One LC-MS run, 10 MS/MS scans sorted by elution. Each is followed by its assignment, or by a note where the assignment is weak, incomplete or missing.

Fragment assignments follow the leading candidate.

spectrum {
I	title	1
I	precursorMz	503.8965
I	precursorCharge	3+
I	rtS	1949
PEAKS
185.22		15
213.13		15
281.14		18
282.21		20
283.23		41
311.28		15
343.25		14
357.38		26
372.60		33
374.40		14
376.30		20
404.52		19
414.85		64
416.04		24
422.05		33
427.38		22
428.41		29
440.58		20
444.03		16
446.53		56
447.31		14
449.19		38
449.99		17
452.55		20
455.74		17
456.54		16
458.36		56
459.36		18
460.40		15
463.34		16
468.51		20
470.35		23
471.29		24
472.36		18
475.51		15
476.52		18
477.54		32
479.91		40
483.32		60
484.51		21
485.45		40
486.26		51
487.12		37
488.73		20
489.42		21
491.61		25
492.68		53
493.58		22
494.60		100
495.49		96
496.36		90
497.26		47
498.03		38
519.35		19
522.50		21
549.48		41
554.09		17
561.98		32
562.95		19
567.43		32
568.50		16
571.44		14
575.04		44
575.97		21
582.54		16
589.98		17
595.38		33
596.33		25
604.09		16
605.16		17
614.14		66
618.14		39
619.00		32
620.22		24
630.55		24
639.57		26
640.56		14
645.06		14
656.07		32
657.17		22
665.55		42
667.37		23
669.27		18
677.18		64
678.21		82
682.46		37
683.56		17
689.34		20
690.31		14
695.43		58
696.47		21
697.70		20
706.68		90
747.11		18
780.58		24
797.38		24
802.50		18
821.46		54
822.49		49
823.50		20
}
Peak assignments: [(595.38, "y4"), (797.38, "y6 +DS"), (463.34, "y7 2+ +Q"), (471.29, "b3 +FEH[+57.0215]"), (357.38, "b6 2+ +GGQ"), (414.85, "b7 2+ +D"), (458.36, "b8 2+ +S"), (682.46, "y5 or b11 2+")]
Top hit: FEH[+57.0215]GGQDSVYWK 25% / [+57.0215]-FEHGGQDSVYWK 15% / FE[+57.0215]HGGQDSVYWK 10% / other 50%
Localization is not certain.

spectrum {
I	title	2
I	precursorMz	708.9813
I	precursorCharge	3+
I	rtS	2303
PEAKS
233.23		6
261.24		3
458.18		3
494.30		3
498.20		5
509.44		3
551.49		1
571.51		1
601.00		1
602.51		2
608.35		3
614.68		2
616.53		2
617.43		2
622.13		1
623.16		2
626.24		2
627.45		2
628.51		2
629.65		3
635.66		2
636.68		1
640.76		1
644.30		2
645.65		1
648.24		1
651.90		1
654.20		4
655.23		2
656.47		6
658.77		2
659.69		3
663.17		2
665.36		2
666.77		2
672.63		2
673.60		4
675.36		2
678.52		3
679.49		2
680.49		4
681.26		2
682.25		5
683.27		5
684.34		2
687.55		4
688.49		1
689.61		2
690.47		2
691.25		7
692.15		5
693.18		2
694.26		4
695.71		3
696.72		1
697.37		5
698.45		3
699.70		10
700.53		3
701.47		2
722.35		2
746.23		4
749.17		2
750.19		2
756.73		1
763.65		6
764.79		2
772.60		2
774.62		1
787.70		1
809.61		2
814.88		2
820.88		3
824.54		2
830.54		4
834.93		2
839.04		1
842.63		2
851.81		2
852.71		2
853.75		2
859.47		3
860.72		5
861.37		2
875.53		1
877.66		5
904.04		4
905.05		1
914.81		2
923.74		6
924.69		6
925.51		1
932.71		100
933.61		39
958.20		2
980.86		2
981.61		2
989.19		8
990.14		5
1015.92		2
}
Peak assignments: [(494.30, "y4"), (608.35, "y5 +N"), (932.71, "y16 2+"), (261.24, "b2 +FL"), (233.23, "a2")]
Top hit: FLGSN[+0.9840]DEEMSYENNPHIK 40% / FLGSNDEEMSYENNPHIK picked at isotope +1 25% / FLGSNDEEMSYEN[+0.9840]NPHIK 15% / other 20%

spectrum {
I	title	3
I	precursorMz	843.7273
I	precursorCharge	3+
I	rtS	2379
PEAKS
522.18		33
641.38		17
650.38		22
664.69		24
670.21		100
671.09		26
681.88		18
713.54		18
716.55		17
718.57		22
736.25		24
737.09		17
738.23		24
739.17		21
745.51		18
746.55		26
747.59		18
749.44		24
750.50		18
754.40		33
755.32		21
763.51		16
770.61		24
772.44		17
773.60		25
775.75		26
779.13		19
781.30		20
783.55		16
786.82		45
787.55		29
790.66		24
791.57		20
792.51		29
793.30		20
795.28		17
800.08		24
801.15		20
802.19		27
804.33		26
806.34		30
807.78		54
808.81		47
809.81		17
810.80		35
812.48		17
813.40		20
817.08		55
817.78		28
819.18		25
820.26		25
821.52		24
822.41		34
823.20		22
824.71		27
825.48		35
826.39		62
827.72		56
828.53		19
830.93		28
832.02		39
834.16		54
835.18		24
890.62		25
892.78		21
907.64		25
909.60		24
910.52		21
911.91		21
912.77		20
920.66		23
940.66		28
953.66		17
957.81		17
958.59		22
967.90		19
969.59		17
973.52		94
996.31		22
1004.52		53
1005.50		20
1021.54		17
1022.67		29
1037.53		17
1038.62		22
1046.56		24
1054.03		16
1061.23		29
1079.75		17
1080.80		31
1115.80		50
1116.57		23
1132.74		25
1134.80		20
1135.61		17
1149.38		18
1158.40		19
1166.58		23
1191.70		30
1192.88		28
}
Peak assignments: [(522.18, "y4"), (650.38, "y5 +Q"), (749.44, "y6 +V"), (1037.53, "y8 +QC[+57.0215]"), (1166.58, "y9 +E"), (907.64, "y14 2+"), (1022.67, "y16 2+ +ET"), (1115.80, "y18 2+ +AD"), (786.82, "y19 3+ +K"), (746.55, "b13 2+"), (810.80, "b14 2+ +Q"), (890.62, "b15 2+ +C[+57.0215]"), (1061.23, "b18 2+ +VQN"), (1134.80, "b19 2+ +F"), (1191.70, "b20 2+ +N"), (825.48, "b8-H2O")]
Top hit: LGKADETKDEQFEQC[+57.0215]VQNFNK picked at isotope +1 70% / LGKADETKDEQ[+0.9840]FEQC[+57.0215]VQNFNK 10% / LGKADETKDEQFEQ[+0.9840]C[+57.0215]VQNFNK 5% / other 15%

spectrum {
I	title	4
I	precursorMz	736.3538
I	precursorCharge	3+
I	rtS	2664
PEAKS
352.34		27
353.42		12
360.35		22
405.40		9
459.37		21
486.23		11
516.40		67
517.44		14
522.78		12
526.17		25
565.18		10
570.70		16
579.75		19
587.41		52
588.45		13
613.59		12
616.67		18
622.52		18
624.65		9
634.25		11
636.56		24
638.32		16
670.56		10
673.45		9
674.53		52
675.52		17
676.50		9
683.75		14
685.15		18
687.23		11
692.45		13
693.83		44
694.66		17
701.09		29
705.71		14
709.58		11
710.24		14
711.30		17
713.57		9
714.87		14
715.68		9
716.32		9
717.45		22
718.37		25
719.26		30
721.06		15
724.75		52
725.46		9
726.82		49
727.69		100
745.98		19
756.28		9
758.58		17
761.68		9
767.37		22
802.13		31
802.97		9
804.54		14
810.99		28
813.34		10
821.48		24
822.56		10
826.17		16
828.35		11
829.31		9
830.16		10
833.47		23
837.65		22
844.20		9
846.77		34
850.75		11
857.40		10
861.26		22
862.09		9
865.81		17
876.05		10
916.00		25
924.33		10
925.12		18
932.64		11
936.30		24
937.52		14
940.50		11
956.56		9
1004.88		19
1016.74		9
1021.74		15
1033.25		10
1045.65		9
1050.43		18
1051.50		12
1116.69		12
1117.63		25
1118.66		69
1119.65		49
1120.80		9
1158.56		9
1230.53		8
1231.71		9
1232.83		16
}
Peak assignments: -
Top hit: no reliable match

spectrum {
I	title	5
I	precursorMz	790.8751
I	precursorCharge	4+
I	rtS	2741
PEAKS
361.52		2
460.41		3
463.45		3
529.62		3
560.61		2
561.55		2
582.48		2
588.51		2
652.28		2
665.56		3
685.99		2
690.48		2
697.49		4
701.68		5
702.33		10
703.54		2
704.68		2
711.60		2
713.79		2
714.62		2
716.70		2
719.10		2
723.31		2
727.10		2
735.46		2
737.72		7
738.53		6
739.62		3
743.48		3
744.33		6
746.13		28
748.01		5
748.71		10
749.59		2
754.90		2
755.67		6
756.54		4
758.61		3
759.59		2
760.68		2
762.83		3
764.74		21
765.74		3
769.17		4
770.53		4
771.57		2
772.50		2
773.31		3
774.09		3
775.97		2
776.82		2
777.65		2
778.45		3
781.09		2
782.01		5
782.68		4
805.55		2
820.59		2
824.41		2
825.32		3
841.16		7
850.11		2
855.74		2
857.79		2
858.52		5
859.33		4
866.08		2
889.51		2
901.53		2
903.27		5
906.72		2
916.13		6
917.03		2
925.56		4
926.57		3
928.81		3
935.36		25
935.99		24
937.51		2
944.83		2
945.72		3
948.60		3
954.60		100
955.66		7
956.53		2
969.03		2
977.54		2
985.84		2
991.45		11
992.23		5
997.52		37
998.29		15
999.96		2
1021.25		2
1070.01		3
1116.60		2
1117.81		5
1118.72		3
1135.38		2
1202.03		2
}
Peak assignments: [(935.36, "y24 3+"), (954.60, "y25 3+ +G"), (997.52, "y26 3+ +E"), (925.56, "b8")]
Top hit: GLEGPWERPPPLDEPQRDGNSEDQVEGR picked at isotope +1 80% / other 20%

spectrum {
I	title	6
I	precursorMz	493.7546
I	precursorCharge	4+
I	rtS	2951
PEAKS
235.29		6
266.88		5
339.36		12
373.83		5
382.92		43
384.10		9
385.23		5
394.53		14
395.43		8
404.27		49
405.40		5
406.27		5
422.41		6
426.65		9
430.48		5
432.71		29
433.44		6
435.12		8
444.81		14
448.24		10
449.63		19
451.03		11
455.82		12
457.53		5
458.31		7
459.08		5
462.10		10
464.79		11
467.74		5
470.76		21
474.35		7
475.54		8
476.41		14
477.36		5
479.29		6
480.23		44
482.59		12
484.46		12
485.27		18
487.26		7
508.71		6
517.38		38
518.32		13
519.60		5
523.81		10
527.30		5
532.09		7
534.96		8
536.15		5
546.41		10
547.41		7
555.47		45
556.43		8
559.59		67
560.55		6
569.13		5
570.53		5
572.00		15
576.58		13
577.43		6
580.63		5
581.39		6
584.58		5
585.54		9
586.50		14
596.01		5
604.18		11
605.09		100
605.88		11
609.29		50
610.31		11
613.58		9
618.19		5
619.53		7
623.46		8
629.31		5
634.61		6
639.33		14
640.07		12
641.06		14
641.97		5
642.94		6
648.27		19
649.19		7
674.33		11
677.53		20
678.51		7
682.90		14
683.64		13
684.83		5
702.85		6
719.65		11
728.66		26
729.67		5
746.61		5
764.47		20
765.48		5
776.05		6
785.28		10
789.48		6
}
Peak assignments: [(404.27, "y3 +WAK"), (517.38, "y4 +L"), (677.53, "y5 +C[+57.0215]"), (764.47, "y6 +S"), (382.92, "y6 2+"), (623.46, "b5"), (476.41, "b8 2+ +AEK"), (555.47, "b10 2+ +SA"), (605.09, "b11 2+ +V"), (728.66, "b13 2+ +SC[+57.0215]"), (785.28, "b14 2+ +L"), (405.40, "y3 M+1"), (518.32, "y4 M+1"), (678.51, "y5 M+1"), (765.48, "y6 M+1")]
Top hit: [+57.0215]-VHLTDAEKSAVSC[+57.0215]LWAK 55% / VH[+57.0215]LTDAEKSAVSC[+57.0215]LWAK 15% / VHLTD[+57.0215]AEKSAVSC[+57.0215]LWAK 10% / other 20%
Localization is not certain.

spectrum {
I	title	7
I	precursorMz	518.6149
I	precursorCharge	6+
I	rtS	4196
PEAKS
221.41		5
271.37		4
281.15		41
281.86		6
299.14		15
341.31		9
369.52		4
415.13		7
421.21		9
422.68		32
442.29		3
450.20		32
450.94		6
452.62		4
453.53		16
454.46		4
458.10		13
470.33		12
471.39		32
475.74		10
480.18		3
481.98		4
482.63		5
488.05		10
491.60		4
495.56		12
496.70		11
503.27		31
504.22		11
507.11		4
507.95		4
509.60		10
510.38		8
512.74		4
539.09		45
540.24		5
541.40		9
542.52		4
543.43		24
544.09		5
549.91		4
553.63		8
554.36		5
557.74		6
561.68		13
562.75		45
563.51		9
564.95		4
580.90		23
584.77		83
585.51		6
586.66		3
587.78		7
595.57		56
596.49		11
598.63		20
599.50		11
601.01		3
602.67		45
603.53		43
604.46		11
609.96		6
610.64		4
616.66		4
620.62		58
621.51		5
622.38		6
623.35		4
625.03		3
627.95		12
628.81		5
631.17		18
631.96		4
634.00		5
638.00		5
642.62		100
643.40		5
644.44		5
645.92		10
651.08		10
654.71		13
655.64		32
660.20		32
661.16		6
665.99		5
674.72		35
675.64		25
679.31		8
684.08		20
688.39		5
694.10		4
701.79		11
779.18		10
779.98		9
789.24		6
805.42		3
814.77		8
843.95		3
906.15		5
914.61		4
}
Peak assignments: [(495.56, "y8 2+"), (595.57, "y10 2+ +LS"), (562.75, "y16 3+"), (470.33, "b5"), (541.40, "b6 +A"), (539.09, "y9 2+ or b12 2+"), (542.52, "b6 M+1")]
Top hit: VADALASAAGHLDDLPGALSALSDLHAHKLR picked at isotope +1 98%

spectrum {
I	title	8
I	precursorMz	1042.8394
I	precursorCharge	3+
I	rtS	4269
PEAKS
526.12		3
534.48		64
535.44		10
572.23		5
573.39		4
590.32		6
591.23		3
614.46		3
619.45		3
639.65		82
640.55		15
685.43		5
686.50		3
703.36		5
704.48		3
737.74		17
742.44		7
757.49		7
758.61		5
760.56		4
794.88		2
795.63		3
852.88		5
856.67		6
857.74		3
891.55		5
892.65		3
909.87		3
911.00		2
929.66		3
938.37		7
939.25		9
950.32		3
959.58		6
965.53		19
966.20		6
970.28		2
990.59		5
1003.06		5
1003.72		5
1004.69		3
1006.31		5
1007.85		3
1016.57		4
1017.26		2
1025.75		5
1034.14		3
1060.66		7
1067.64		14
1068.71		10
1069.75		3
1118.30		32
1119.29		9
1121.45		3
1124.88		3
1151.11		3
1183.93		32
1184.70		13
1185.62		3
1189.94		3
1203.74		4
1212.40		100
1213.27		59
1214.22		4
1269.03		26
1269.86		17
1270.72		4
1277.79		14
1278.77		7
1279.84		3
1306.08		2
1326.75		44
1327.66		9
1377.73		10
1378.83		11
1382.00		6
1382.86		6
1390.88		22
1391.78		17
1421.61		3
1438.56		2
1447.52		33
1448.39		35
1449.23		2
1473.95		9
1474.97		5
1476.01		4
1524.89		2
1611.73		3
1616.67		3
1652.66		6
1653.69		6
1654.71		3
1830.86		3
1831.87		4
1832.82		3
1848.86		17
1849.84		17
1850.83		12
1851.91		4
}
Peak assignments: [(757.49, "y7"), (856.67, "y8 +V"), (1377.73, "y13"), (737.74, "y14 2+ +P"), (795.63, "y15 2+ +D"), (939.25, "y18 2+ +GDD"), (1118.30, "y21 2+ +DDE"), (1183.93, "y22 2+ +M"), (1212.40, "y23 2+ +G"), (1326.75, "y25 2+ +DL"), (1390.88, "y26 2+ +E"), (1447.52, "y27 2+ +L"), (965.53, "y27 3+"), (590.32, "b5"), (703.36, "b6 +L"), (891.55, "b8 +GM"), (1006.31, "b9 +D"), (1121.45, "b10 +D"), (1652.66, "b15"), (1848.86, "b17 +PV"), (742.44, "b7-H2O"), (1269.03, "y24 2+ or b24-H2O 2+"), (591.23, "b5 M+1"), (704.48, "b6 M+1"), (857.74, "y8 M+1"), (892.65, "b8 M+1"), (1653.69, "b15 M+1"), (1849.84, "b17 M+1")]
Top hit: TMLEDLGMDDEGDDDPVPLPN[+0.9840]VNAAILKK 40% / TMLEDLGMDDEGDDDPVPLPNVNAAILKK picked at isotope +1 30% / TMLEDLGMDDEGDDDPVPLPNVN[+0.9840]AAILKK 10% / other 20%

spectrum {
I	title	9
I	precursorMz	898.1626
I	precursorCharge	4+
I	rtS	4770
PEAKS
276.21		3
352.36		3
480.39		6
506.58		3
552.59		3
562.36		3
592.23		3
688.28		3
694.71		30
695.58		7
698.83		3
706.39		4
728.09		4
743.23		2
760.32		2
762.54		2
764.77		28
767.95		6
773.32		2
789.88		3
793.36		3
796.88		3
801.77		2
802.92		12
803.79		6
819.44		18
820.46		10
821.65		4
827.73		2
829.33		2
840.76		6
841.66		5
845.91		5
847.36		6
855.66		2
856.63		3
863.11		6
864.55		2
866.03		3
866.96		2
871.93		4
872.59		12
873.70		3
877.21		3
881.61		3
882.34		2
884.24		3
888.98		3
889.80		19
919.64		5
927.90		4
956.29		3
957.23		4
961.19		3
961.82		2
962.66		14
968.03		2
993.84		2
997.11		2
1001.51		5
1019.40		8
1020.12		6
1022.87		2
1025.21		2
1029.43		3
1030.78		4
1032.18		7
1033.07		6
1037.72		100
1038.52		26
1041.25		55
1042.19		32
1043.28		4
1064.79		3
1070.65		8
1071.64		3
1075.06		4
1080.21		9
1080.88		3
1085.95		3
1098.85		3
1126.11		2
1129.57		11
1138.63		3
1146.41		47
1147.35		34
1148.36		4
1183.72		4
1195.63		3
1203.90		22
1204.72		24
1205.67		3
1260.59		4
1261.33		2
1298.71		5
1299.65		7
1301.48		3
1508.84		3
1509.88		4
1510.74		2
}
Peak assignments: [(1041.25, "y16 2+"), (694.71, "y16 3+"), (764.77, "y18 3+ +PL"), (1203.90, "y19 2+ +D"), (1260.59, "y20 2+ +L"), (1037.72, "y25 3+"), (1080.21, "y26 3+ +Q"), (1129.57, "y27 3+ +F"), (1508.84, "b13"), (882.34, "b7-H2O"), (1146.41, "y18 2+ or b19 2+")]
Top hit: GFFQPC[+57.0215]YGLLDPLPFYESC[+57.0215]YLDGC[+57.0215]YN[+0.9840]HKK 55% / GFFQPC[+57.0215]YGLLDPLPFYESC[+57.0215]YLDGC[+57.0215]YNHKK picked at isotope +1 5% / other 40%
Deamidation and a 13C precursor both add about 1 Da.

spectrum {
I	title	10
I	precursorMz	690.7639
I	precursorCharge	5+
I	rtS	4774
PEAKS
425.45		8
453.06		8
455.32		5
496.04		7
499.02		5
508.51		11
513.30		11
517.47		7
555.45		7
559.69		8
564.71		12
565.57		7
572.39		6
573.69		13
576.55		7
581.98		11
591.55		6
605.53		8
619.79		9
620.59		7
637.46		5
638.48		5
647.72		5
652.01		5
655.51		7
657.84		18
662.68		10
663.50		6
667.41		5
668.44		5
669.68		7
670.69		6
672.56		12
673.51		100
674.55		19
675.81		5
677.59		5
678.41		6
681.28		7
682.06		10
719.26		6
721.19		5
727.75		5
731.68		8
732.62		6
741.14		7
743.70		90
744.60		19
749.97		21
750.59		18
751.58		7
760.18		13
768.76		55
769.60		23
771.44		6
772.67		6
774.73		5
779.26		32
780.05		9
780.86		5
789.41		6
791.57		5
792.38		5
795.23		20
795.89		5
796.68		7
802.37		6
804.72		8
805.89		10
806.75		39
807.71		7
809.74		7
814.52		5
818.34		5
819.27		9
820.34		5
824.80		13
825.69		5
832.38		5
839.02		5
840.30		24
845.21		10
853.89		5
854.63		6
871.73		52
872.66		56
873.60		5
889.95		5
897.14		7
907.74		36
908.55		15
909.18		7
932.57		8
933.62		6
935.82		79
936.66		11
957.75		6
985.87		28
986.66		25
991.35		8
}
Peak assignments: [(743.70, "y13 2+"), (907.74, "y16 2+ +AWA"), (985.87, "y18 2+ +GV"), (819.27, "b10"), (513.30, "y5-NH3"), (768.76, "b17 2+ or y21 3+"), (820.34, "b10 M+1")]
Top hit: GPAAAAHDAGITIFSVGVAWAPLDDLRDMASKPK picked at isotope +1 65% / other 35%

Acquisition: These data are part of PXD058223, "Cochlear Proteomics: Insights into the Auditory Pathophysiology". Sample from Mus musculus. Recorded for this sample: strain: BALB/c; material: cochlea. Digestion enzyme: trypsin. The instrument was LTQ Orbitrap Velos, and the fragmentation method was CID. MS2 resolution: low (0.5 m/z tolerance).